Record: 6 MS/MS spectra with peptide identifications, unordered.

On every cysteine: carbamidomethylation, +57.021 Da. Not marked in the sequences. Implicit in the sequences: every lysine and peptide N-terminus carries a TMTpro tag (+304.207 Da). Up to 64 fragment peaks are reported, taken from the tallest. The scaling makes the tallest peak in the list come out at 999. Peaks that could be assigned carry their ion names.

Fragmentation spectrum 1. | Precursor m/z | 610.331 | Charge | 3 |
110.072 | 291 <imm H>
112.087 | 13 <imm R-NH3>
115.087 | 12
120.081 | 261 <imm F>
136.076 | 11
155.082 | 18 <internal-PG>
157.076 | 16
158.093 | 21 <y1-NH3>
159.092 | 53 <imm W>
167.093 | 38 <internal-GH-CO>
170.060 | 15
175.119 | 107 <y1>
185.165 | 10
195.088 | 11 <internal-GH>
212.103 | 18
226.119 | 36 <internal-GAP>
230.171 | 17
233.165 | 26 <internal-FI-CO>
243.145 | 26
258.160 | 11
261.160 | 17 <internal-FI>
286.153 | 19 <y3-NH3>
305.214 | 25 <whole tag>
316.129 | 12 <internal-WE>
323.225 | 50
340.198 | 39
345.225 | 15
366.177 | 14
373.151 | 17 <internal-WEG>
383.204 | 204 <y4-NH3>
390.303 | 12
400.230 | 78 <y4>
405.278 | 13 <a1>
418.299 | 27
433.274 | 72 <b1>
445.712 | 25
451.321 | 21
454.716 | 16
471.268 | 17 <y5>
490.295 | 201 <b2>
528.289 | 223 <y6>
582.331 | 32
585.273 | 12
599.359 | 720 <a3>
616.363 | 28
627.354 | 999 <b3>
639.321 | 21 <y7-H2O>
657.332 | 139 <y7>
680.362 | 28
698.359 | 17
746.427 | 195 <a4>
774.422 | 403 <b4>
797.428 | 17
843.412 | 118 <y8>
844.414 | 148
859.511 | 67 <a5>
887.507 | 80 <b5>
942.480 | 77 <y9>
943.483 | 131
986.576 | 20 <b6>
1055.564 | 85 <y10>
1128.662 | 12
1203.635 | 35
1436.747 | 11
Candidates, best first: {"QGHFIVWEGAPGAR": "confident"}
Protein match: Obscurin (OBSCN, Q5VST9); Measured neutral mass: 1827.971 Da; Order not shown by the fragments: P11-A13

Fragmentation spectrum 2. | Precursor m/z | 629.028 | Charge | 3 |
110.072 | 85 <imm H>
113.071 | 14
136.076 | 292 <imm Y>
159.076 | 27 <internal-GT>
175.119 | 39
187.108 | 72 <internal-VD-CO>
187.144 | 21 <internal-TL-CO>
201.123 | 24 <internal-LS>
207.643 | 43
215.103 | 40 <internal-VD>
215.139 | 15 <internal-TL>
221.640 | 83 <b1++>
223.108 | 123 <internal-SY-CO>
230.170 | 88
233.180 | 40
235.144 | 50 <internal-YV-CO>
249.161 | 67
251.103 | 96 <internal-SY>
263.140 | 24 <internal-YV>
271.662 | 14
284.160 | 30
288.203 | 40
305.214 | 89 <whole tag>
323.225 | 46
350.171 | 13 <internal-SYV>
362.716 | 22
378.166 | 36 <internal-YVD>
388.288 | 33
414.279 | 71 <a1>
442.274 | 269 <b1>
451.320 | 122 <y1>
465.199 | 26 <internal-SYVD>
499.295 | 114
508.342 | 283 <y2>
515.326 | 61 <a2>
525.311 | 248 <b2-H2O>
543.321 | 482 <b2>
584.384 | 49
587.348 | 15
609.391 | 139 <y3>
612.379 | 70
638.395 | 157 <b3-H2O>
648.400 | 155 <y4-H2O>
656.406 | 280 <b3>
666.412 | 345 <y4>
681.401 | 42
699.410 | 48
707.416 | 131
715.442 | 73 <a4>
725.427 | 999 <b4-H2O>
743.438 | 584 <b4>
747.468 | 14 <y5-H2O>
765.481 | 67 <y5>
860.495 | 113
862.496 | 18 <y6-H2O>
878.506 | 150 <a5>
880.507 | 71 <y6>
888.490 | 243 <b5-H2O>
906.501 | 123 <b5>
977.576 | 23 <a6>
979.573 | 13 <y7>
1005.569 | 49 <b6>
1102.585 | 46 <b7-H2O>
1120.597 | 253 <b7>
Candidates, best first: {"HTLSYVDVGTGK": "confident"}
Protein match: Succinate dehydrogenase [ubiquinone] flavoprotein subunit, mitochondrial (SDHA, P31040); Measured neutral mass: 1884.062 Da; Order not shown by the fragments: none

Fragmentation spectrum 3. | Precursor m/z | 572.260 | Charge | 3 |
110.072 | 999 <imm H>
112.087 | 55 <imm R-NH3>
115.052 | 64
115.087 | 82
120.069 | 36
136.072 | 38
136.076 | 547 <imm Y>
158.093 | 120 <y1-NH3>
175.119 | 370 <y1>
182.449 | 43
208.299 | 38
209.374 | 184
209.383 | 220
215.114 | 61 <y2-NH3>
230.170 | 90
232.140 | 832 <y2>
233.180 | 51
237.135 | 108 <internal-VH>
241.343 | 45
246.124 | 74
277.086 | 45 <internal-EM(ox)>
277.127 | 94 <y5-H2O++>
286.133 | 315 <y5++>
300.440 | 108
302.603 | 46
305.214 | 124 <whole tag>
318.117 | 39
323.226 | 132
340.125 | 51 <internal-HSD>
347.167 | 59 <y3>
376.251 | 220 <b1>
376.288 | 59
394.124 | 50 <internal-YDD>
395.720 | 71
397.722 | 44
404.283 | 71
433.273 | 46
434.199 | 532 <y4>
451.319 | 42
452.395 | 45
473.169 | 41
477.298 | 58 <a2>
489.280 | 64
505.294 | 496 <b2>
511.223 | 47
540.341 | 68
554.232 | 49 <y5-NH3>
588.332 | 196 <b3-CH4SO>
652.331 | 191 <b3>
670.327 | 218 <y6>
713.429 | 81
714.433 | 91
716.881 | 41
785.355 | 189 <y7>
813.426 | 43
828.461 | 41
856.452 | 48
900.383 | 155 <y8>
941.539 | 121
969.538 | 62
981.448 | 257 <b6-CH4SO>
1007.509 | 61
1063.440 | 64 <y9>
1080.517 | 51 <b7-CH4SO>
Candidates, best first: {"AEM(ox)YDDVHSDGR": "confident"}
Protein match: SURP and G-patch domain-containing protein 2 (SUGP2, Q8IX01); Measured neutral mass: 1713.758 Da; Order not shown by the fragments: none

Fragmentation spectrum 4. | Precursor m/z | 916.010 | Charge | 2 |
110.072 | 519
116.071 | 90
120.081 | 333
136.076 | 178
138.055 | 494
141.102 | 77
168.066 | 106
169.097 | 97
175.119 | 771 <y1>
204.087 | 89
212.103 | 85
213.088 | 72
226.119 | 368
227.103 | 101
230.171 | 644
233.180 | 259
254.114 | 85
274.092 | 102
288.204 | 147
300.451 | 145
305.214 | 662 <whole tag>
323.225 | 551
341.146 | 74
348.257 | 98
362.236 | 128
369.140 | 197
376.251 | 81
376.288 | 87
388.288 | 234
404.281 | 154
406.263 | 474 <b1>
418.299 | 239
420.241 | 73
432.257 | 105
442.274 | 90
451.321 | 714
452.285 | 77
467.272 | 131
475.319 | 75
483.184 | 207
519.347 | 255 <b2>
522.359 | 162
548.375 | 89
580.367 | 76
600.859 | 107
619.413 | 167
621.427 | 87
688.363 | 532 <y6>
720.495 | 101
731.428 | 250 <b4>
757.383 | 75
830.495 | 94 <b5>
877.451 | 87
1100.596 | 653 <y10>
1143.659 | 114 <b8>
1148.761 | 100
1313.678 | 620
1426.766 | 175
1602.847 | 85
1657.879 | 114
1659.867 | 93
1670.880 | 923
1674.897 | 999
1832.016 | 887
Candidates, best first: {"TLPDVLAEPLSSER": "probable"}
Protein match: Cobalamin trafficking protein CblD (MMADHC, Q9H3L0); Measured neutral mass: 1830.005 Da; Order not shown by the fragments: P3-D4, L6-E8, P9-E13

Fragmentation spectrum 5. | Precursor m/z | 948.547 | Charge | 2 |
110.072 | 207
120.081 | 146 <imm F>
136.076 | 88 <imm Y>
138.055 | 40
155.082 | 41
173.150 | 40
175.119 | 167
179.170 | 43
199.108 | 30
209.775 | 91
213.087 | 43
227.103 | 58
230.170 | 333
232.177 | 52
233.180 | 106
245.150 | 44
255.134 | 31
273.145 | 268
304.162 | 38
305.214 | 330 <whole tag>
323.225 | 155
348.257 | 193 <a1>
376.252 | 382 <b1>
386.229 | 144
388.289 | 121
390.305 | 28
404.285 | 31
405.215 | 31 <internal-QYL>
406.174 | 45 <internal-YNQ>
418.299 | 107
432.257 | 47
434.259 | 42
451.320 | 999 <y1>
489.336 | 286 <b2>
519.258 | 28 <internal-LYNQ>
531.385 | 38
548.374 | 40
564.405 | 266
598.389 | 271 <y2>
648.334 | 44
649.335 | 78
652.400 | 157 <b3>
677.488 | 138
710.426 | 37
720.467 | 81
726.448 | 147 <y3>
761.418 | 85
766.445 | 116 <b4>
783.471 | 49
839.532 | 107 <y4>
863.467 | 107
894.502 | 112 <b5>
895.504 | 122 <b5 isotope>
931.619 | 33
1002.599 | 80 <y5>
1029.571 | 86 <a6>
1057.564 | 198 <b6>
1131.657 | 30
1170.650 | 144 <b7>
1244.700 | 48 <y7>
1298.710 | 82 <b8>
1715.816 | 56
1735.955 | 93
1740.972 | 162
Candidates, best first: {"ALYNQYLQFK": "confident"}
Protein match: Dystonin (DST, Q03001); Measured neutral mass: 1895.079 Da; Order not shown by the fragments: none

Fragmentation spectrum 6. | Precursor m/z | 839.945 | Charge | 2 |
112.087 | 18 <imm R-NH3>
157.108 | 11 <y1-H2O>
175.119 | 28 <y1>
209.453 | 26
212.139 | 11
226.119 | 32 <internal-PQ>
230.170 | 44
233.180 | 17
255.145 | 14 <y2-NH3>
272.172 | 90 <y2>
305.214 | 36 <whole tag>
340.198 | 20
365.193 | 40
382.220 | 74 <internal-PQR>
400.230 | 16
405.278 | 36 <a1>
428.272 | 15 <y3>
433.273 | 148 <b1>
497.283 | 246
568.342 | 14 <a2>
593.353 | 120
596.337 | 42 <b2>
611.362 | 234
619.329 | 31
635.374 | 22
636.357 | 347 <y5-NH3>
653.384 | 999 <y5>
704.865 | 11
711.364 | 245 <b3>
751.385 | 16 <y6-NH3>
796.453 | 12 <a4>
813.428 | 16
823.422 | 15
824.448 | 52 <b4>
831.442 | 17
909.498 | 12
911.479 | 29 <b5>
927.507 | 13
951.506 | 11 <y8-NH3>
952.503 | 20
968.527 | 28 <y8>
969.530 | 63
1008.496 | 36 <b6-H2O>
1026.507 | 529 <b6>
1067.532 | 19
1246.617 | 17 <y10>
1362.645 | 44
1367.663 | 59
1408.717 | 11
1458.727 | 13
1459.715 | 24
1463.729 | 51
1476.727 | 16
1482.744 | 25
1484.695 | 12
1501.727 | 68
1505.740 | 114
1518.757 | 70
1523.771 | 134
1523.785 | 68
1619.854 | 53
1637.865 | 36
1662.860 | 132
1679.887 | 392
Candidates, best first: {"QYDISDPQRPR": "confident"}
Protein match: Methanethiol oxidase (SELENBP1, Q13228); Measured neutral mass: 1677.875 Da; Order not shown by the fragments: P7-Q8

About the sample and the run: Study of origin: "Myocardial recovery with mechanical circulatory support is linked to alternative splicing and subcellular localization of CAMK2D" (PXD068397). Sample species: Homo sapiens. Proteolysis: trypsin. The instrument used was Q Exactive HF-X. The software merged each recognised isotope cluster into one peak at charge 1.